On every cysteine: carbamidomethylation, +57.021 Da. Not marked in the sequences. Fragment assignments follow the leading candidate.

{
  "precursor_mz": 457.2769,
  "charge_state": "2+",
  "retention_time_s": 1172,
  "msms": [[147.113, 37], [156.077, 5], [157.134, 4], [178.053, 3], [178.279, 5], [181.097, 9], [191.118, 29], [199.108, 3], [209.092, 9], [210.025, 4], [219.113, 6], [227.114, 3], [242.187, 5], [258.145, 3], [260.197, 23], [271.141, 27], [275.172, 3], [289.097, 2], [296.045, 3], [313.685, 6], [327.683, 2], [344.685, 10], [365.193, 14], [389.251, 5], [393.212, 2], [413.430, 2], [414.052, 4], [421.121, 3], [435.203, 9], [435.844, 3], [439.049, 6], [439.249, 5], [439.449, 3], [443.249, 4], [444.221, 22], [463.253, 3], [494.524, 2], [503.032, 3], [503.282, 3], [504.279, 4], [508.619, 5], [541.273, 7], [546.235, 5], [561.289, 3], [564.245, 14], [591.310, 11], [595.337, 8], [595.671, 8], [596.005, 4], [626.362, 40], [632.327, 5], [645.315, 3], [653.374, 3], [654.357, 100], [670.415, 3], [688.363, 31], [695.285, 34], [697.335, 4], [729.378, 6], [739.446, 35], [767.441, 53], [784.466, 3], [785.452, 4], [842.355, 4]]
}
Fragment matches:
  147.113 y1+ +K
  260.197 y2+ +L
  670.415 y6+
  444.221 b4+
  541.273 b5+ +P
  271.141 b5++
  654.357 b6+ +I
  327.683 b6++
  767.441 b7+ +L
  242.187 y2-H2O+
  227.114 b2-NH3+
  626.362 a6+
  739.446 a7+
Leading candidate: SREAPILK
Certainty: 98%
Modified residues: none | Elemental formula: C40H72N12O12 | Calculated mass: 912.5393 Da | Precursor error: -0.0 ppm | Backbone bonds with an ion: 5 of 7 | Observed mass: 912.539 Da | Order taken from the database: S1-R2, E3-A4

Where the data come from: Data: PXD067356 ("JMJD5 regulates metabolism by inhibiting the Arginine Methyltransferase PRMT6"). The study covers Homo sapiens and Mus musculus. Sample details: genotype: JMJD5 catalytically dead mutant. Protease: trypsin. Data were collected with HCD fragmentation on Orbitrap Fusion Lumos.